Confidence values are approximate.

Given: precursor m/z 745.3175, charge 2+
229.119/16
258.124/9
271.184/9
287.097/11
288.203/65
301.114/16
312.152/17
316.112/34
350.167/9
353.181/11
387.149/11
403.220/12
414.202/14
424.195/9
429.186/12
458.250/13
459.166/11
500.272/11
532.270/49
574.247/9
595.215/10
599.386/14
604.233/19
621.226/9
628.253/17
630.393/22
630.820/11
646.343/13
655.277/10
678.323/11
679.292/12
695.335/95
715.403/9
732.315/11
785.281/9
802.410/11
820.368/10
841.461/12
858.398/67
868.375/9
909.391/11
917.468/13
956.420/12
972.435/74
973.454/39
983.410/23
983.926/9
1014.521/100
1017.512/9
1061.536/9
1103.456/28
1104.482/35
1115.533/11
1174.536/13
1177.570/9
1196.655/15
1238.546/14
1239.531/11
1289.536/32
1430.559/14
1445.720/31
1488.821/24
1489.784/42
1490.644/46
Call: AEDAMNYYEDIR
P(correct): 99%
Molecular formula: C63H92N16O24S
Share of listed intensity explained: 33%
Bonds covered: 8 of 11
Protein: Alpha-mannosidase 2C1 (Man2c1, Q91W89)
Position in protein: 588-599
Residues whose order the peaks leave open: A1-E2, E9-D10, I11-R12
Matched peaks: 288.203 is y2, 316.112 is b3, 387.149 is b4, 532.270 is y4, 695.335 is y5, 858.398 is y6, 972.435 is y7, 1174.536 is y9, 1289.536 is y10

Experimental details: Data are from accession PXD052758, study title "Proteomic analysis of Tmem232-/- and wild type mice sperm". Organism of origin: Mus musculus. The study asks how loss of the transmembrane protein TMEM232 causes immotile, malformed sperm and male infertility in mice. Sperm from caudal epididymides of three Tmem232 knockout and three wild-type adult mice were compared by TMT-labelled quantitative proteomics. Sample details: material: sperm from caudal epididymis; time: 8 weeks old; multiplexed genotypes: Tmem232 knockout and wild type. Enzyme used for proteolysis: trypsin. Analysis was carried out on timsTOF Pro. Fragments with a clear isotope pattern were recalculated as singly charged ions.